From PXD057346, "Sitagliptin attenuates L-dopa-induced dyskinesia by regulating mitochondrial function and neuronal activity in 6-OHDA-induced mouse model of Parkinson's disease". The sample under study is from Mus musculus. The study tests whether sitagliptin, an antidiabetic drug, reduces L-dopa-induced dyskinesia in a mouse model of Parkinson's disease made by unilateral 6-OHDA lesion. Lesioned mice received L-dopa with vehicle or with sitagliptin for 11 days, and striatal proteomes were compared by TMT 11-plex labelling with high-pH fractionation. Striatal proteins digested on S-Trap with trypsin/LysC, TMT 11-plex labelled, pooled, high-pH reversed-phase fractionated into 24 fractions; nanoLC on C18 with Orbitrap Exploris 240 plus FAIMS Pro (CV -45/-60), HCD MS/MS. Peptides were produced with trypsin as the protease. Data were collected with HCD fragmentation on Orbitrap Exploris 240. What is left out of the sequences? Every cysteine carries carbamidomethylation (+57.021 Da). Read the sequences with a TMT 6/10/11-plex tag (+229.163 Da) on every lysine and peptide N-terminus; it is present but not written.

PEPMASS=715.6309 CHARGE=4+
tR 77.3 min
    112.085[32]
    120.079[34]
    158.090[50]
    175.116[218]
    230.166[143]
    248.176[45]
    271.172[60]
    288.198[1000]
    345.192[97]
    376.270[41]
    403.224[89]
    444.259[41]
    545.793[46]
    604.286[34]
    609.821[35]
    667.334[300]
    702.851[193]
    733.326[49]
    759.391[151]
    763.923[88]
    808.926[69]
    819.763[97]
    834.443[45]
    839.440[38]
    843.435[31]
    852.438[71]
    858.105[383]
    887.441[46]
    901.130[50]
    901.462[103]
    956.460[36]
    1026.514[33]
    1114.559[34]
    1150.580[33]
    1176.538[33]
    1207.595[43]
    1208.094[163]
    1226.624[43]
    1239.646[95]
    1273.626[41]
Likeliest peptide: DVCEKQDALVSLRQQLDDLR (firm, 99%)
Chemical formula: C115[13C]8H209N33[15N]2O40S
Theoretical neutral mass: 2858.5326 Da
Precursor error: -13.3 ppm
Share of listed intensity explained: 80%
Cleavages seen: 15 of 19
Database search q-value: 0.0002
Species: Mus musculus
Neutral mass: 2858.494 Da
Fragment assignments: 112.085 = R-NH3 immonium, 158.090 = y(1)-NH3, 175.116 = y(1), 230.166 = cleaved tag, 271.172 = y(2)-NH3, 288.198 = y(2), 345.192 = b(1), 403.224 = y(3), 444.259 = b(2), 545.793 = b(5)(2+), 604.286 = b(3), 609.821 = b(6)(2+), 667.334 = b(7)(2+), 702.851 = b(8)(2+), 733.326 = b(4), 759.391 = y(6), 763.923 = y(13)(2+), 808.926 = b(10)(2+), 819.763 = b(17)(3+), 843.435 = b(11)-H2O(2+), 852.438 = b(11)(2+), 858.105 = b(18)(3+), 887.441 = y(7), 1026.514 = y(8)-NH3, 1226.624 = y(10)-NH3